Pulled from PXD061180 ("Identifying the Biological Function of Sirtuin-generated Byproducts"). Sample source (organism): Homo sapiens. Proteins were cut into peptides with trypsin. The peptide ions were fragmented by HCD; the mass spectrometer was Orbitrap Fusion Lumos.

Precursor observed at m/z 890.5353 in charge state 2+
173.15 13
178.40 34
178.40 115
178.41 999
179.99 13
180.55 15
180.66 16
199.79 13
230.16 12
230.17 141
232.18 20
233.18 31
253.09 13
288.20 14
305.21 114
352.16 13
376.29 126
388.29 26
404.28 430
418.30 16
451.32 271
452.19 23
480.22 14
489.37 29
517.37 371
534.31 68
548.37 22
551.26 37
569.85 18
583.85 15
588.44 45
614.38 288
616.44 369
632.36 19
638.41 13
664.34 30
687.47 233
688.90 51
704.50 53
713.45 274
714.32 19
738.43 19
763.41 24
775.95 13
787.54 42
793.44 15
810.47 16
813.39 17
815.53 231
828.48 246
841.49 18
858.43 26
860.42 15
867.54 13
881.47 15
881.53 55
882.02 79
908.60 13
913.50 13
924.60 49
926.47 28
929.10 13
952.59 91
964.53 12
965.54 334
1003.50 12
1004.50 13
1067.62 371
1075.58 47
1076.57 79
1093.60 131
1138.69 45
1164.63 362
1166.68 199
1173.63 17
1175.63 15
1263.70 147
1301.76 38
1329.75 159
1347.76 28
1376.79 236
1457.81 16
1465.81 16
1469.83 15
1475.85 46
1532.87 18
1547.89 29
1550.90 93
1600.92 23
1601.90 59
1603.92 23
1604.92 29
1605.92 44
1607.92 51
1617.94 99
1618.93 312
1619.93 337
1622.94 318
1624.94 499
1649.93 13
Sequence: (+304.21)-VLVAQHDVYK(+304.21) (very strong)
PTMs: a TMTpro tag on the N-terminus and a TMTpro tag on K10
Mass error: +1.1 ppm
Bonds covered: 9 of 9
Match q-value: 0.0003
Protein: Electron transfer flavoprotein subunit alpha, mitochondrial (ETFA, P13804)
Species: Homo sapiens
Matched peaks:
ion	m/z
y1	451.32
y2	614.38
y3	713.45
y4	828.48
y5	965.54
y6	1093.60
y7	1164.63
y8	1263.70
y8(2+)	632.36
y9	1376.79
y9(2+)	688.90
b1	404.28
b2	517.37
b3	616.44
b4	687.47
b5	815.53
b6	952.59
b7	1067.62
b7(2+)	534.31
b8	1166.68
b8(2+)	583.85
b9	1329.75
y4-H2O	810.47
y6-H2O	1075.58
y6-NH3	1076.57
a1	376.29
a2	489.37
a3	588.44
a5	787.54
a6	924.60
a8	1138.69
a9	1301.76
precursor-H2O(2+)	881.53
precursor-NH3(2+)	882.02
HD internal	253.09
HDV internal	352.16
AQHD internal	452.19
QHDV internal	480.22
tag ion	305.21